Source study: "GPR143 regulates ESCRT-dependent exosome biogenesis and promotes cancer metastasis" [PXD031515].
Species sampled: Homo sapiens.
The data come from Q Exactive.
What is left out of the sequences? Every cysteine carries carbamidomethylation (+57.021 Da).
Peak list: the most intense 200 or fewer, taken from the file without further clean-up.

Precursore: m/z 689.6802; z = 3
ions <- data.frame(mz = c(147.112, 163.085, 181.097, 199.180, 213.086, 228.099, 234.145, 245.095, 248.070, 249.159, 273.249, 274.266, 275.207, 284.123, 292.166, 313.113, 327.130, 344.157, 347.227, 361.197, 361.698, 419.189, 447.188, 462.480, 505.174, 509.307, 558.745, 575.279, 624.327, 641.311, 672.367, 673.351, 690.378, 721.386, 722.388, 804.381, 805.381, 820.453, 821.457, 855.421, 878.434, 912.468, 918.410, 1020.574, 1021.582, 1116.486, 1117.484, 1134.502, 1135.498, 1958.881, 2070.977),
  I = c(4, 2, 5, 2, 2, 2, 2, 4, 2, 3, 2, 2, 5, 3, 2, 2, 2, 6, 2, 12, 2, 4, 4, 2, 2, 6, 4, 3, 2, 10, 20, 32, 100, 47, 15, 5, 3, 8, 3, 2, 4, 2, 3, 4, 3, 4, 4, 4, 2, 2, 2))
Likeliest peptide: M[Oxidation]PPWIYNESLVPDAYKK (confidence 99%)
Modifications: oxidation on M1; Elemental formula: C97H143N21O27S; Monoisotopic mass: 2066.0183 Da; Precursor mass error: +0.2 ppm; Intensity explained: 45%; Protein: Synergin gamma (SYNRG, Q9UMZ2); Location: 289-305; Precursor neutral mass: 2066.019 Da
Ion assignments: 147.112 = y1+, 181.097 = b2-CH4SO+, 213.086 = internal-PD, 245.095 = b2+, 275.207 = y2+, 284.123 = internal-PDA, 292.166 = internal-YK, 361.197 = y6++, 361.698 = y6++ iso1, 447.188 = internal-PDAY, 509.307 = y4+, 575.279 = internal-PDAYK, 624.327 = y5+, 641.311 = b5+, 721.386 = y6+, 722.388 = y6+ iso1, 804.381 = b6+, 805.381 = b6+ iso1, 820.453 = y7+, 821.457 = y7+ iso1, 918.410 = b7+, 1020.574 = y9+, 1021.582 = y9+ iso1, 1116.486 = b9-H2O+, 1117.484 = b9-H2O+ iso1, 1134.502 = b9+, 1135.498 = b9+ iso1